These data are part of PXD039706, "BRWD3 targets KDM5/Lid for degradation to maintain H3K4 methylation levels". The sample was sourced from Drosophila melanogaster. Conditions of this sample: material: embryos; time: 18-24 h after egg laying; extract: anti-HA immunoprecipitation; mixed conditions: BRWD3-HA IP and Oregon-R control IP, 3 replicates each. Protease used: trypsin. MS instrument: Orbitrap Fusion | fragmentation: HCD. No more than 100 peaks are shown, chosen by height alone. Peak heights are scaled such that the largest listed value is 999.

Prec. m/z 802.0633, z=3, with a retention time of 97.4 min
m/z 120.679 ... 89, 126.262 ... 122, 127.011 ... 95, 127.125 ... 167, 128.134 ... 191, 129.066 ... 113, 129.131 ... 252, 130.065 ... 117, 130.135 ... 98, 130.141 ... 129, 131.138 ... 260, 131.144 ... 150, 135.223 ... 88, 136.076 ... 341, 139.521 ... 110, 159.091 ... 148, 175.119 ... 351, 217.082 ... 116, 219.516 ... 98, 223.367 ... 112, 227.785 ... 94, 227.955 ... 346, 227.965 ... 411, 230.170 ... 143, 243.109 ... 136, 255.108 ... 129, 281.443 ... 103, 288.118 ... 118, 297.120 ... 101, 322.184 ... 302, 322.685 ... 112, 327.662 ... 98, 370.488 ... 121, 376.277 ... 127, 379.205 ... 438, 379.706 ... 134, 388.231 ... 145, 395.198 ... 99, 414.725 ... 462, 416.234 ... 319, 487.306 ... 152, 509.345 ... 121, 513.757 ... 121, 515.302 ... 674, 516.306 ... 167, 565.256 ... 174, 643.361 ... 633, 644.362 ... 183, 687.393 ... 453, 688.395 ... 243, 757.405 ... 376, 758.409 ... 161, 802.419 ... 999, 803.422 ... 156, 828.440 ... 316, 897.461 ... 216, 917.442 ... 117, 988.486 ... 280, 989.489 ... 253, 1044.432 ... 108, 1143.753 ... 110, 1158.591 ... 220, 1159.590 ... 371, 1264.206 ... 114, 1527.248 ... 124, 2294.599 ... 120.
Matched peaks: 175.119: y1 +R; 388.231: y3 +NV; 687.393: y5 +WL; 917.442: y7 +DD; 988.486: y8 +A; 1158.591: y10 +GL; 416.234: b2 +[TMT6plex]-DA; 515.302: b3 +V; 643.361: b4 +Q; 757.405: b5 +N; 828.440: b6 +A; 897.461: b7-H2O; 487.306: a3; 217.082: int. SE; 243.109: int. QN; 288.118: int. ASE; 159.091: immonium W; 230.170: intact tag; 127.125: reporter; 128.134: reporter; 129.131: reporter; 130.135: reporter; 130.141: reporter; 131.138: reporter; 131.144: reporter; 516.306: b3 13C; 644.362: b4 13C; 688.395: y5 13C; 758.409: b5 13C; 989.489: y8 13C
Matches:
  [TMT6plex]-DAVQNASEAMGLADDWLNVR, probability 0.99
Modified residues: a TMT 6/10/11-plex tag on the N-terminus
Elemental formula: C99[13C]4H163N28[15N]O35S
Share of listed intensity explained: 51%
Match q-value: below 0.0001
Protein match: Filamin-A (cher, Q9VEN1)
Protein positions: 193-212
Organism: Drosophila melanogaster
Order taken from the database: D1-A2, S7-M10, G11-L12, W16-L17, N18-V19